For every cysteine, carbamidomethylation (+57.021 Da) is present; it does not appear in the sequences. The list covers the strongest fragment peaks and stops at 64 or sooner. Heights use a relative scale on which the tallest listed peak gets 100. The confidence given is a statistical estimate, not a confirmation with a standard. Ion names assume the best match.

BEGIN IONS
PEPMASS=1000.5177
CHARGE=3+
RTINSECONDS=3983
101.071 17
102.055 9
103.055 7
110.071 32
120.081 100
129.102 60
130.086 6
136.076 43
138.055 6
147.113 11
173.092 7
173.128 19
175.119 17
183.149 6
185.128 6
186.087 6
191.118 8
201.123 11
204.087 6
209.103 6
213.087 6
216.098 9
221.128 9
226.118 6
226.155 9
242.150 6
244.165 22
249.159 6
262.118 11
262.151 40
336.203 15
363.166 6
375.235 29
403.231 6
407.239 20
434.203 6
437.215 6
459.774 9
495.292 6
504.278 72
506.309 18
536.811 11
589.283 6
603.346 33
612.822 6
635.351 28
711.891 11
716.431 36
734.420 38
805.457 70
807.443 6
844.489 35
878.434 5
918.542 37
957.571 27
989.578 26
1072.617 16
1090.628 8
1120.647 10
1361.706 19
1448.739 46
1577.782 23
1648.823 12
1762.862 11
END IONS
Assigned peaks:
- y1+ +R, 175.119
- y2+ +S, 262.151
- y3+ +I, 375.235
- y4+ +E, 504.278
- y5+ +V, 603.346
- y6+ +L, 716.431
- y7+ +Q, 844.489
- y8+ +L, 957.571
- y9+ +Y, 1120.647
- y12+ +N(-nh3)GS, 1361.706
- y13+ +S, 1448.739
- y14+ +E, 1577.782
- y15+ +A, 1648.823
- y16+ +N, 1762.862
- b3+ +VVH, 336.203
- b4+ +A, 407.239
- b5+ +V, 506.309
- b6+ +E, 635.351
- b7+ +V, 734.420
- b8+ +A, 805.457
- b8++, 403.231
- b9+ +L, 918.542
- b9++, 459.774
- b10+ +A, 989.578
- b10++, 495.292
- b11+ +T, 1090.628
- b14++ +FNA, 711.891
- b11-H2O+, 1072.617
- b11-H2O++, 536.811
- internal-AT, 173.092
- internal-IS-CO, 173.128
- internal-AL, 185.128
- internal-NA, 186.087
- internal-IS, 201.123
- internal-HA, 209.103
- internal-LQ, 242.150
- internal-FN, 262.118
- internal-TFN, 363.166
- internal-ATFN, 434.203
- internal-HAVE, 437.215
- immonium Q, 101.071
- immonium E, 102.055
- immonium H, 110.071
- immonium F, 120.081
- immonium Y, 136.076
Matches: {"VVHAVEVALATFNAESN(-nh3)GSYLQLVEISR": "leaning"}

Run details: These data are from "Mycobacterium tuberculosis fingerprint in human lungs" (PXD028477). Organisms in this study: Homo sapiens and Mycobacterium tuberculosis H37Rv. Experimental condition: material: exhaled breath condensate; extract: total protein, trypsin digest. Proteolysis: trypsin. The measurements were made on Q Exactive HF-X.